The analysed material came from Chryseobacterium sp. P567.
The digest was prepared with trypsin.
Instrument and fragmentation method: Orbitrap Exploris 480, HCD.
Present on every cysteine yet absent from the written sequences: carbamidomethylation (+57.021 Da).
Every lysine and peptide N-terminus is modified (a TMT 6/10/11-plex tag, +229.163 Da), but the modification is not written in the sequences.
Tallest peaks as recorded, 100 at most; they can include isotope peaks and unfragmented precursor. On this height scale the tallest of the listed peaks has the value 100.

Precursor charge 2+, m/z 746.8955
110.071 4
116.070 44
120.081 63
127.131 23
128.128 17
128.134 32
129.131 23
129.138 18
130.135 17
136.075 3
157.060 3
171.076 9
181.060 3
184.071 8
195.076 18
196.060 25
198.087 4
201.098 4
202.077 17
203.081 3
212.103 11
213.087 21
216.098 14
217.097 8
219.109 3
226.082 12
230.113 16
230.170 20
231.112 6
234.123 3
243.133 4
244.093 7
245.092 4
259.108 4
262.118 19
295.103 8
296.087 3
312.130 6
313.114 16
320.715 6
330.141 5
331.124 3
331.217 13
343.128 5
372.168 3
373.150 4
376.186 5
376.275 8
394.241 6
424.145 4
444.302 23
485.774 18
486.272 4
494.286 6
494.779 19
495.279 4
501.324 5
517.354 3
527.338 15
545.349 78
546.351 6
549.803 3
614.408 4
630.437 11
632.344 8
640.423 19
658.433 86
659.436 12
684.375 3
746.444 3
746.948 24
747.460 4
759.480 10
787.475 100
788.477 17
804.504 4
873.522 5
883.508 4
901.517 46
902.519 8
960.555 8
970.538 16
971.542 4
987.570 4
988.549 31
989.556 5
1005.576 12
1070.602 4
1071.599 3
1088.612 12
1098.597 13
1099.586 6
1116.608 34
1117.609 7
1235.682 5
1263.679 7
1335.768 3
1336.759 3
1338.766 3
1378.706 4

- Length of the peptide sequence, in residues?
  Length: 11 residues.

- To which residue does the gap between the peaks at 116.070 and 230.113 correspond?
  A gap of 114.043 fits asparagine (N), residue mass 114.043.

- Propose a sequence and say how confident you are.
  TLTIENSQFNP, probability 99%

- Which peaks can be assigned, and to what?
  116.07: y1
120.08: immonium F
127.13: reporter
128.13: reporter
128.13: reporter
129.13: reporter
129.14: reporter
130.14: reporter
198.09: internal-SQ-18
212.10: y2-18
213.09: y2-17
216.10: internal-SQ
226.08: internal-EN-18
230.11: y2
230.17: cleaved tag
234.12: internal-FN-28
243.13: internal-IE
244.09: internal-EN
262.12: internal-FN
312.13: internal-NSQ-18
313.11: internal-ENS-18
330.14: internal-NSQ
331.12: internal-ENS
331.22: b1
444.30: b2
517.35: a3
527.34: b3-18
545.35: b3
546.35: b3 iso1
630.44: a4
640.42: b4-18
658.43: b4
659.44: b4 iso1
759.48: a5
787.48: b5
788.48: b5 iso1
873.52: a6
883.51: b6-18
901.52: b6
902.52: b6 iso1
960.56: a7
970.54: b7-18
971.54: b7-18 iso1
988.55: b7
989.56: b7 iso1
1088.61: a8
1098.60: b8-18
1099.59: b8-17
1116.61: b8
1117.61: b8 iso1
1235.68: a9
1263.68: b9

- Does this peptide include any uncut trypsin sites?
  Missed sites: 0.